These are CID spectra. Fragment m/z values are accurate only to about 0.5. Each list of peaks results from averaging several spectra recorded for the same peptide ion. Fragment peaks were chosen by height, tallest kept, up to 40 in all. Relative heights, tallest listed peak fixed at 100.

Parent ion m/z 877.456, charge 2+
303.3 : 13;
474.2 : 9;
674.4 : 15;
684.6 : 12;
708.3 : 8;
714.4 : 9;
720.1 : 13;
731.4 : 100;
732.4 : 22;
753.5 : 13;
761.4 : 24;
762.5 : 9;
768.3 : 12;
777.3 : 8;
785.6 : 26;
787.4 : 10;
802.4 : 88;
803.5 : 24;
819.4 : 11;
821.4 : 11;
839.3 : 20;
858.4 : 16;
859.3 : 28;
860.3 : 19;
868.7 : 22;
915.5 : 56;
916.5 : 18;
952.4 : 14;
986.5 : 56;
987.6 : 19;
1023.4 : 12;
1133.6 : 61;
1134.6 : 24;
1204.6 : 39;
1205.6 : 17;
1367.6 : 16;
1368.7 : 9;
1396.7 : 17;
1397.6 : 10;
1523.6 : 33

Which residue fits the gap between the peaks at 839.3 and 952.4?
The distance between the peaks is 113.1, which fits the residue mass of leucine or isoleucine (L/I), 113.1.

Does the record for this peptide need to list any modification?
No, none to report.

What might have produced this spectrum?
ALMAYAFALAGNQEKR, 99%

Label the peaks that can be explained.
303.3	y2 +KR
674.4	y5 +NQE
731.4	y6 +G
802.4	y7 +A
915.5	y8 +L
986.5	y9 +A
1133.6	y10 +F
1204.6	y11 +A
1367.6	y12 +Y
684.6	y12++
720.1	y13++ +A
785.6	y14++ +M
768.3	b7
839.3	b8 +A
952.4	b9 +L
1023.4	b10 +A
714.4	y6-NH3
821.4	b8-H2O
868.7	prec-H2O++
732.4	y6 isotope
803.5	y7 isotope
916.5	y8 isotope
987.6	y9 isotope
1134.6	y10 isotope
1205.6	y11 isotope
1368.7	y12 isotope

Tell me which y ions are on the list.
y2, y5, y6, y7, y8, y9, y10, y11, y12, y13 and y14.

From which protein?
Alpha-1-inhibitor 3 (A1i3, P14046), residues 1151 to 1166.

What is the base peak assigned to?
You are looking at y6 at m/z 731.4, which corresponds to the last 6 residues (GNQEKR), charge 1+.